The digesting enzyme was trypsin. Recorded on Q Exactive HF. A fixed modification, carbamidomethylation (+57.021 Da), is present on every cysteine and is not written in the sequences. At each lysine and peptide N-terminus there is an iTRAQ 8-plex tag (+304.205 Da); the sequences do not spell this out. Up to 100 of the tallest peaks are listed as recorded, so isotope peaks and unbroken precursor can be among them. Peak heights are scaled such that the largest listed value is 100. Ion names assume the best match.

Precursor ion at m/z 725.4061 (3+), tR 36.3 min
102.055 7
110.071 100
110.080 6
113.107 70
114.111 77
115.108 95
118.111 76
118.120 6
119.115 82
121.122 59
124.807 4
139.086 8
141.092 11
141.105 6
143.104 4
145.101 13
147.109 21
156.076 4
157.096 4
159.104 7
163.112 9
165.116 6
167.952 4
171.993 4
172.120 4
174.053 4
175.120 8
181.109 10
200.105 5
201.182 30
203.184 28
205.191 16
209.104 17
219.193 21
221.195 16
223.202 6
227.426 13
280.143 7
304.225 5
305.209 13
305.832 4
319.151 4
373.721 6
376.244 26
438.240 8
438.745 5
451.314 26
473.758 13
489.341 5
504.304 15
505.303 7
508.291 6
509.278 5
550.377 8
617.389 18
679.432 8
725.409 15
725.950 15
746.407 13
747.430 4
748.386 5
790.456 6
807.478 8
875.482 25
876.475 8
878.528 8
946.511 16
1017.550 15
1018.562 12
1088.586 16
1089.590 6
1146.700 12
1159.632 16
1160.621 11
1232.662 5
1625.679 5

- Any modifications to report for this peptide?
  None to report.

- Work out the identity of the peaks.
  y1 451.31 | y2 550.38 | y3 679.43 | y4 807.48 | y5 878.53 | y6++ 508.29 | b1 376.24 | b2 504.30 | b3 617.39 | b5 875.48 | b6 946.51 | b7 1017.55 | b8 1088.59 | b9 1159.63 | b12++ 748.39 | y4-NH3 790.46 | immonium E 102.06 | immonium H 110.07 | cleaved tag 305.21 | reporter ion 113.11 | reporter ion 114.11 | reporter ion 115.11 | reporter ion 118.11 | reporter ion 118.12 | reporter ion 119.12 | reporter ion 121.12 | b2 isotope 505.30 | b7 isotope 1018.56 | b8 isotope 1089.59

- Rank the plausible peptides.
  AQLEEAAAAHAQEVK (0.99)